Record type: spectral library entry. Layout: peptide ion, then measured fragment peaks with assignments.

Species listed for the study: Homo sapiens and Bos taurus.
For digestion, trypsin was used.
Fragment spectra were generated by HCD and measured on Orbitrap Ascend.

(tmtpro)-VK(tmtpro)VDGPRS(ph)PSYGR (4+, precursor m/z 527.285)
136.075|13 "imm Y"
158.091|13 "y1-NH3"
175.118|24 "y1"
215.113|6 "y2-NH3"
230.169|11
232.139|9 "y2"
305.213|7 "cleaved tag"
380.202|17
395.201|9 "y3"
404.280|10 "b1"
418.793|9 "b2++"
454.288|9 "b7+++"
470.738|6
471.235|6
477.294|39
479.743|68 "y9-H3PO4++"
482.232|6 "y4"
488.748|56
498.538|9
498.787|7
500.622|6
502.792|62 "precursor-H3PO4++++"
503.042|71 "precursor-H3PO4++++ iso1"
507.294|46
507.545|58
509.953|9 "b8+++"
519.726|6 "y9-H2O++"
522.783|10 "precursor-H2O++++"
523.034|13 "precursor-NH3++++"
525.341|5
554.351|11 "b5++"
561.274|7 "y5-H2O"
562.262|5 "y5-NH3"
579.284|100 "y5"
612.340|13
618.014|28
618.348|75
624.017|15
624.351|35
627.679|5
628.014|7
637.378|11
637.878|26
645.002|10
648.305|12 "y6-H3PO4"
650.672|14
651.007|46
666.316|5
740.436|6
839.955|5
840.453|9
848.459|10
848.960|14
849.458|26
857.965|6
858.463|10
863.452|5
894.555|24
895.555|49
898.447|6
941.451|5
958.478|7 "y9-H3PO4"
959.473|7 "y9-H3PO4 iso1"
1119.629|5
Probability correct: 99%

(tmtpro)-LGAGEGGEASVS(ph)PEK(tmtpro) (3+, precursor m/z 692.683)
167.080|5
230.169|16
305.212|9 "cleaved tag"
339.209|7 "y3++"
373.719|10 "y4-H3PO4++"
388.285|4
418.295|11 "b1"
422.268|5
423.253|7 "y5-H3PO4++"
451.316|18 "y1"
492.298|8
546.352|7 "b3"
574.347|11
580.357|7 "y2"
603.372|6 "b4"
627.354|4
636.369|9
639.369|21
639.620|13
643.622|15
643.872|100
644.123|51
648.374|27
648.625|12
660.021|6 "precursor-H3PO4+++"
660.866|5
663.866|15
664.112|5
666.406|5
667.047|10
668.118|10
668.367|64
668.617|35
672.869|4
677.410|12 "y3"
699.705|5
732.414|9 "b5"
744.922|4
746.432|7 "y4-H3PO4"
753.437|7
774.425|5
789.434|5 "b6"
795.445|9
796.115|4
800.118|8
800.450|20
805.790|4
806.121|36
812.125|10
832.775|6
833.110|11
838.780|15
846.453|7 "b7"
865.476|4
922.509|4
975.498|10 "b8"
1046.535|8 "b9"
1115.559|5 "b10-H2O"
1116.618|4
1121.610|6
1130.616|9
1131.617|15
1133.568|6 "b10"
1140.624|5
Probability correct: 99%

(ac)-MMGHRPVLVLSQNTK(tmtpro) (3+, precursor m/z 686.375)
175.121|7
216.096|10 "int(SQ)"
230.168|14
426.199|19 "b7++"
451.314|48 "y1"
482.744|45 "b8++"
532.271|45 "b9++"
532.781|19
552.359|32 "y2"
588.820|24 "b10++"
623.343|8 "b11-H2O++"
623.820|9 "b11-NH3++"
632.337|16 "b11++"
649.375|17 "y3-NH3"
666.410|47 "y3"
680.365|9 "precursor-H2O+++"
681.041|9
681.347|7
696.353|7 "b12++"
696.847|8
753.870|10
777.430|14 "y4-NH3"
778.446|9
794.459|10 "y4"
851.409|10 "b7"
862.803|65
863.149|100
881.490|25 "y5"
951.545|16
952.528|10
964.485|17 "b8"
965.501|9
1035.544|12 "a9"
1063.540|37 "b9"
1148.654|10
1176.635|18 "b10"
1216.135|20
1216.688|16
Probability correct: 99%

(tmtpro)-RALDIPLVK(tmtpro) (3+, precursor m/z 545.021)
175.119|10
183.148|7
230.166|9
296.201|9
323.217|6 "b3++"
380.244|6
380.732|80 "b4++"
437.272|18 "b5++"
451.318|19 "y1"
485.795|12 "b6++"
530.004|6
542.347|9 "b7++"
550.384|21 "y2"
605.368|17
663.462|7 "y3"
730.951|7
738.943|15
739.464|100
743.431|10 "b4-NH3"
753.961|9
760.475|35 "b4"
761.506|7
873.575|23
874.602|7
1322.790|15
1323.722|12
Probability correct: 99%